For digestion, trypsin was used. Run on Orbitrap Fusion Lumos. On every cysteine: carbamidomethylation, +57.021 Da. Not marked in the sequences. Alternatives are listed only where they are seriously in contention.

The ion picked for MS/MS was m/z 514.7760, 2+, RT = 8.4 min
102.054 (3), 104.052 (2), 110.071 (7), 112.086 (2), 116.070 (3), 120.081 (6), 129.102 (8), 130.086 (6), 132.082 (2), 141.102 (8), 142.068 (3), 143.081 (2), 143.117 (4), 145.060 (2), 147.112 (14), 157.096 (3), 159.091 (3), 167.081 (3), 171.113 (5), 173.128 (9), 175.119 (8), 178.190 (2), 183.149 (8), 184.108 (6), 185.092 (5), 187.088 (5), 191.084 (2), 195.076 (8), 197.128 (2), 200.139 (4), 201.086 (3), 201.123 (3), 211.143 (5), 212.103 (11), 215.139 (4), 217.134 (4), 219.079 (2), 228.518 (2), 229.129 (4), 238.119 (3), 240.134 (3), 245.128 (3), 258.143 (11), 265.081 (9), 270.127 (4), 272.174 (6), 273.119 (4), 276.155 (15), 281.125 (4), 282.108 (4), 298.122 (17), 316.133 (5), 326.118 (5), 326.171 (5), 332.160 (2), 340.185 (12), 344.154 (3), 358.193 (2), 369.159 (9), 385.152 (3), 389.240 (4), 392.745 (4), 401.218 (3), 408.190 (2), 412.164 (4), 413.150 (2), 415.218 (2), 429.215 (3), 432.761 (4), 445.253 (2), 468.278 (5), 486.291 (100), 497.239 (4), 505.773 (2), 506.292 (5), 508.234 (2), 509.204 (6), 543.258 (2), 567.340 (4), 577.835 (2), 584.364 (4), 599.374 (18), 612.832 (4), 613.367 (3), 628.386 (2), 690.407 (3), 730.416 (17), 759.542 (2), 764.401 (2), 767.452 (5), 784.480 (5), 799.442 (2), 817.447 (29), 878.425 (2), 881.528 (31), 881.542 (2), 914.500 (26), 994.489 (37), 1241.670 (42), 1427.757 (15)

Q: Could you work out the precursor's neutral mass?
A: 1027.537 Da, the result of (m/z minus 1.00728) times 2.

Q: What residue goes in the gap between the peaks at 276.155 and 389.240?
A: The separation is 113.085, consistent with leucine or isoleucine (L/I) at residue mass 113.084.

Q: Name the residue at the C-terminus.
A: K, that is, lysine.

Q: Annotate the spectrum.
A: Imm-E 102.054 | Imm-M 104.052 | y1-H2O 129.102 | y1-NH3 130.086 | y1 147.112 | int(PS-CO) 157.096 | int(PS-H2O) 167.081 | int(IP-CO) 183.149 | a2 184.108 | int(PS) 185.092 | int(SM-CO) 191.084 | b2-NH3 195.076 | int(IP) 211.143 | b2 212.103 | int(SM) 219.079 | y2-H2O 258.143 | y2 276.155 | b3-H2O 281.125 | b3-NH3 282.108 | int(PSM-H2O) 298.122 | int(PSM) 316.133 | int(PIE) 340.185 | y3 389.240 | b4-H2O 412.164 | b4-NH3 413.150 | int(PSMI) 429.215 | y4-H2O 468.278 | y4 486.291 | p-H2O++ 505.773 | b5 543.258 | y5 599.374 | y6 730.416 | y7-H2O 799.442 | y7 817.447 | y8 914.500

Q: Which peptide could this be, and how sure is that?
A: NPSMIPIEK
How sure: firm